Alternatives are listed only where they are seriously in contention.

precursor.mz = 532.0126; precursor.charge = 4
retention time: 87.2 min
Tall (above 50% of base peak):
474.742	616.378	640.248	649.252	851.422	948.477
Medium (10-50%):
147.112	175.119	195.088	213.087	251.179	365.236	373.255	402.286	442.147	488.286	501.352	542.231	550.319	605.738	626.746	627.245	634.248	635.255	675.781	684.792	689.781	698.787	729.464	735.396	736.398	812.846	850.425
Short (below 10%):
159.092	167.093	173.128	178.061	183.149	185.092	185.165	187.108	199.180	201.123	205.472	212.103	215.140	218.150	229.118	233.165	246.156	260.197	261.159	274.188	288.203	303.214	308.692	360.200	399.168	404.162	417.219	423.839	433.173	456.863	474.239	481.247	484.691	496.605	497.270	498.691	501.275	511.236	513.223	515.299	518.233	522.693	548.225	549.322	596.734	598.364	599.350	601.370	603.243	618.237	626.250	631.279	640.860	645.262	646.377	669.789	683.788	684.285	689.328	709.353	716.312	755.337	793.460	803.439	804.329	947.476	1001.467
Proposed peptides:
  GHYTEGAELVDSVLDVVRK with a calcium ion in place of two protons (+37.947 Da); the site is not settled	fairly confident
Neutral mass: 2124.021 Da
Peak assignments:
y(1) 147.11
a(2) 167.09
int SV 187.11
b(2) 195.09
int LD-28 201.12
int LD 229.12
y(4)^2+ 251.18
y(2) 303.21
y(5)^2+ 308.69
y(6)^2+ 365.24
y(3) 402.29
b(8)^2+ 442.15
b(9)^2+ 498.69
y(4) 501.35
b(10)^2+ 548.23
b(11)-18^2+ 596.73
y(5)-18 598.36
y(5)-17 599.35
b(11)^2+ 605.74
y(5) 616.38
b(12)-18^2+ 640.25
b(6) 645.26
b(12)^2+ 649.25
b(13)-18^2+ 689.78
b(13)^2+ 698.79
y(6) 729.46
b(14)^2+ 755.34
b(15)^2+ 812.85

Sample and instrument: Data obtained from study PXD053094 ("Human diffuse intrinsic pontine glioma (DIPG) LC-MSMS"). The origin of the sample is Homo sapiens. Sample conditions: material: anti-Flag immunoprecipitate from whole-cell lysate; extract: Flag affinity pull-down, SDS-PAGE gel bands. Enzyme: trypsin. Tandem mass spectra were obtained on Q Exactive HF by means of HCD fragmentation.